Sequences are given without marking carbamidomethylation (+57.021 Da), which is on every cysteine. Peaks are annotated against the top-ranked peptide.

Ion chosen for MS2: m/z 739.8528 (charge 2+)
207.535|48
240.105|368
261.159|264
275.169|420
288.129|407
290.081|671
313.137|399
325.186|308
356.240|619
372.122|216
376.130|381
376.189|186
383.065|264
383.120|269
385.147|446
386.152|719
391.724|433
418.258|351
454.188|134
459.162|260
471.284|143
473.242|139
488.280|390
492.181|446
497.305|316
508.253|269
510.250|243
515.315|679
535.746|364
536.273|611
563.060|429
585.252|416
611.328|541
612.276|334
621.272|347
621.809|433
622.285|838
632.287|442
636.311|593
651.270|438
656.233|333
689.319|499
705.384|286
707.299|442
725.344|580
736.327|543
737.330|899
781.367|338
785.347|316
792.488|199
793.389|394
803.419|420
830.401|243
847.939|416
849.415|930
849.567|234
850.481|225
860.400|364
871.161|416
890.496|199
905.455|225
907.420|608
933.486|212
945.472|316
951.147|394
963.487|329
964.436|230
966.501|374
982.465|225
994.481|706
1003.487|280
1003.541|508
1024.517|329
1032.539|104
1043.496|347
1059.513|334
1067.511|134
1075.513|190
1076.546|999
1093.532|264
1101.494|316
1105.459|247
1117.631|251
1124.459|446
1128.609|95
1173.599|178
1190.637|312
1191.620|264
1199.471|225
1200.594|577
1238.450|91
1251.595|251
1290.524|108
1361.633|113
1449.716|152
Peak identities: 275.17 = y2 +QK, 622.29 = y5 +DMT, 736.33 = y6 +N, 849.42 = y7 +L, 1076.55 = y9 +NL, 290.08 = b2 +EC, 945.47 = y8-NH3, 473.24 = y8-NH3++, 1059.51 = y9-NH3, 612.28 = b5-H2O
Call: ECLNLLNDMTQK (firm)
PTMs: only the fixed ones
Calculated monoisotopic mass: 1477.6905 Da
Precursor error: +0.4 ppm
Share of listed intensity explained: 16%
Cleavages seen: 6 of 11
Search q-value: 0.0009
Source protein: Nucleoporin NDC1 (Ndc1, Q8VCB1)
Residues: 369-380
Protein's organism: Mus musculus
Precursor neutral mass: 1477.691 Da
Residues the ladder does not order: E1-C2, N4-L5, D8-T10, Q11-K12

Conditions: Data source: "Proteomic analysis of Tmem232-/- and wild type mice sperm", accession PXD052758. Source organism: Mus musculus. Sample details: material: sperm from caudal epididymis; time: 8 weeks old; multiplexed genotypes: Tmem232 knockout and wild type. Enzymatic digestion was performed using trypsin. The spectra were recorded on timsTOF Pro. Multiply charged fragments may be listed at their singly charged m/z, since the data were charge-deconvoluted.